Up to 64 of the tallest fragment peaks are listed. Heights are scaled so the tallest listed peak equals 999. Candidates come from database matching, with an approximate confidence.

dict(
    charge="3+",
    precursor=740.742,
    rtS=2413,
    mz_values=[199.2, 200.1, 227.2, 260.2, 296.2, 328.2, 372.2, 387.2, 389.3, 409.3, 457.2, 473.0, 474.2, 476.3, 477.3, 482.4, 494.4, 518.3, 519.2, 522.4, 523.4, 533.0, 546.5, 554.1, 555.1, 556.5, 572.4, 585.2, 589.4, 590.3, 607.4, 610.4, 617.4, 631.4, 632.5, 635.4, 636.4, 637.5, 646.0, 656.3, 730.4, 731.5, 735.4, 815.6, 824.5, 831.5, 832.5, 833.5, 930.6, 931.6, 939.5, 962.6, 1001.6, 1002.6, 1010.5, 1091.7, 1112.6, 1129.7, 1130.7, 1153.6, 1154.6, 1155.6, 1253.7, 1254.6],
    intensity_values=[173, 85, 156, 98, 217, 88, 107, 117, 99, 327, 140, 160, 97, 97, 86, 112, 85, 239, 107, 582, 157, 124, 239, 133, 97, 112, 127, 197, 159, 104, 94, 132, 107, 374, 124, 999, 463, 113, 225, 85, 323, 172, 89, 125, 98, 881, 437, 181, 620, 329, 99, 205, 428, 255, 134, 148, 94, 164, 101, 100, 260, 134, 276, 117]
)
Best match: ASHILLPTEEQAVTVIEEIK
Est. probability: 99%
Chemical formula: C99H166N24O33; Calculated mass: 2219.2049 Da; Explained intensity: 69%; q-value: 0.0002; Neutral mass: 2219.204 Da
What each peak is: [(635.4, "b6"), (831.5, "y7"), (930.6, "y8"), (522.4, "b5"), (636.4, "b6 isotope"), (832.5, "y7 isotope"), (1001.6, "y9"), (631.4, "y5"), (931.6, "y8 isotope"), (409.3, "b4"), (730.4, "y6"), (1002.6, "y9 isotope"), (518.3, "y4"), (546.5, "b10++"), (646.0, "b12++"), (296.2, "b3"), (962.6, "b9"), (731.5, "y6 isotope"), (1129.7, "y10"), (523.4, "b5 isotope"), (1091.7, "b10"), (610.4, "b11++"), (815.6, "b8-H2O"), (632.5, "y5 isotope"), (556.5, "y10-H2O++"), (519.2, "y4 isotope"), (617.4, "b6-H2O"), (372.2, "y3-NH3"), (1130.7, "y10 isotope"), (389.3, "y3"), (260.2, "y2"), (1112.6, "y10-NH3"), (494.4, "a5")]

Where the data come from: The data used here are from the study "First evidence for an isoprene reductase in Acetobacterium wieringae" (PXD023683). Sample details: organism: enrichment culture (Acetobacterium wieringae and Comamonas sp.); material: cells; medium: H2/bicarbonate minimal medium; treatment: isoprene; time: 10 days. Proteolysis was carried out with trypsin. Fragment spectra were generated by HCD and measured on Orbitrap Fusion Lumos. Expect fragment mass errors of up to 0.5 m/z.